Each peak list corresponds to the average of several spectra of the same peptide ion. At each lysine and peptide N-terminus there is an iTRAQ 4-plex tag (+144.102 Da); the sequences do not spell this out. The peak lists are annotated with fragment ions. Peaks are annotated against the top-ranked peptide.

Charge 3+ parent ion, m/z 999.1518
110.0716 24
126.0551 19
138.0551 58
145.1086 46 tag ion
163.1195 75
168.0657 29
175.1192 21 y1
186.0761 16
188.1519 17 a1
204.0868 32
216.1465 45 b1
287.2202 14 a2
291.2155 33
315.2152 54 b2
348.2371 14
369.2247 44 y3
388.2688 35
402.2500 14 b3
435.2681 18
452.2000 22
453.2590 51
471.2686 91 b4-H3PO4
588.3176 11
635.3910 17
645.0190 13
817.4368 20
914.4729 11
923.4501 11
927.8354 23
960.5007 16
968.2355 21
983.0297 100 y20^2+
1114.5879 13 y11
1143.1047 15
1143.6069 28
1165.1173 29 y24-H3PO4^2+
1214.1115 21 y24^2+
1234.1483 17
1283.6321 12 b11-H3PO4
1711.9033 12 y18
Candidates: {"AVSS[Phospho]PPTS[Phospho]PRPGSAATISSSASNIVPPR": "85%"}
Modified residues: phosphorylation on S4 and phosphorylation on S8
Formula: C118[13C]3H205N36[15N]O47P2
Share of listed intensity explained: 46%
Cleavages seen: 9 of 27
Order taken from the database: P5-S8, P9-R10, P11-I17, S18-V25

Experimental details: The biological material was derived from Mus musculus. Spectra were acquired by HCD fragmentation.